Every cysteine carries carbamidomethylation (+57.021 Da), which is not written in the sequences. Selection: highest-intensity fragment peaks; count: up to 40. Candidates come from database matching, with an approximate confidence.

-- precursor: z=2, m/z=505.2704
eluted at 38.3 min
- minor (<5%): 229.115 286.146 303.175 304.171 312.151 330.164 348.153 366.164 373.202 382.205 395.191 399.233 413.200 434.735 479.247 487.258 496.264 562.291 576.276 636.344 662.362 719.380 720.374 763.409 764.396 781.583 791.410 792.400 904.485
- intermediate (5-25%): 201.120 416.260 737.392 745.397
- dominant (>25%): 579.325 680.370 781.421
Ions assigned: 201.120 (a2), 229.115 (b2), 286.146 (y2-NH3), 303.175 (y2), 312.151 (b3-H2O), 330.164 (b3), 348.153 (int TTY-H2O), 366.164 (int TTY), 382.205 (y6-H2O²⁺), 399.233 (y3-NH3), 413.200 (b4-H2O), 416.260 (y3), 479.247 (int ITTY), 496.264 (precursor-H2O²⁺), 562.291 (y4-NH3), 576.276 (b5-H2O), 579.325 (y4), 662.362 (y5-H2O), 680.370 (y5), 763.409 (y6-H2O), 764.396 (y6-NH3), 781.421 (y6)
Possible identities:
  DITTYLQR 0.99
Modified residues: none | Backbone bonds with an ion: 5 of 7 | Taxon: Candidatus Lokiarchaeum | Neutral mass: 1008.526 Da | Order not shown by the fragments: D1-I2, Q7-R8

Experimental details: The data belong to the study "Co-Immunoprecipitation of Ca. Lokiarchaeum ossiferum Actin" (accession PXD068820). Taxon: Candidatus Lokiarchaeum ossiferum. Sample conditions: material: formaldehyde-crosslinked cell lysate; treatment: anti-Lokiactin antibody pull-down; extract: immunoprecipitation, on-bead digest. Cleavage enzyme: trypsin. The mass spectrometer used for acquisition was timsTOF HT.